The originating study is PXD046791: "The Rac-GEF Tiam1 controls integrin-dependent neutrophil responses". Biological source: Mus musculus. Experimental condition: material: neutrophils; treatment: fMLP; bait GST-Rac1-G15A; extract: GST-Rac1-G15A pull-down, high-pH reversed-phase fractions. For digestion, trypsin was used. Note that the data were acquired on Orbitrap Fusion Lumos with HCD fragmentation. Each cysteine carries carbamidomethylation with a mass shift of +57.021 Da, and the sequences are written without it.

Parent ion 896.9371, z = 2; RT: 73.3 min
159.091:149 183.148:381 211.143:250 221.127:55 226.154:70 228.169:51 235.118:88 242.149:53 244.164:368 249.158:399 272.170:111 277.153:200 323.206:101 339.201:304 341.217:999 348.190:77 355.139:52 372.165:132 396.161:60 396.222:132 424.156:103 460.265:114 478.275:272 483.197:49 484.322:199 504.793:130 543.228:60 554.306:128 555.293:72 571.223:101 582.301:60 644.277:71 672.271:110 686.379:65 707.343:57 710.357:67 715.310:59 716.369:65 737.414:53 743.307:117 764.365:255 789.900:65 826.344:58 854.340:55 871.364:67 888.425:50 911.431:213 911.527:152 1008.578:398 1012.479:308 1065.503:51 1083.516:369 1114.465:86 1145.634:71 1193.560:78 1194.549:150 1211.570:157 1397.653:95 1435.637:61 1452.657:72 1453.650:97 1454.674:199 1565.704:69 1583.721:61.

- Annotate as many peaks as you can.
  341.22 -> y3+, 183.15 -> a2+, 1083.52 -> y11+, 244.16 -> y2+, 1012.48 -> y10+, 339.20 -> b3+, 478.28 -> y4+, 764.37 -> y8+, 211.14 -> b2+, 911.43 -> y9+, 1454.67 -> y14+, 1211.57 -> y12+, 1194.55 -> y12-NH3+, 159.09 -> immonium W, 396.22 -> b4+, 372.17 -> internal QGW, 554.31 -> a5+, 460.27 -> y4-H2O+, 323.21 -> y3-H2O+, 1453.65 -> b14+ isotope, 1397.65 -> y13+, 235.12 -> internal HP, 1193.56 -> y12-H2O+, 1452.66 -> b14+, 226.15 -> y2-H2O+, 1565.70 -> y15-NH3+, 710.36 -> b6+, 1435.64 -> b14-NH3+, 582.30 -> b5+, 707.34 -> y7+, 242.15 -> internal LQ, 1065.50 -> y11-H2O+, 888.43 -> precursor-NH3++

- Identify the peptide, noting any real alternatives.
  PLQGWQATFGGGDHPPK (firm)

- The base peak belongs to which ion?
  What appears at m/z 341.217 is y3+, namely the last 3 residues (PPK), charge 1+.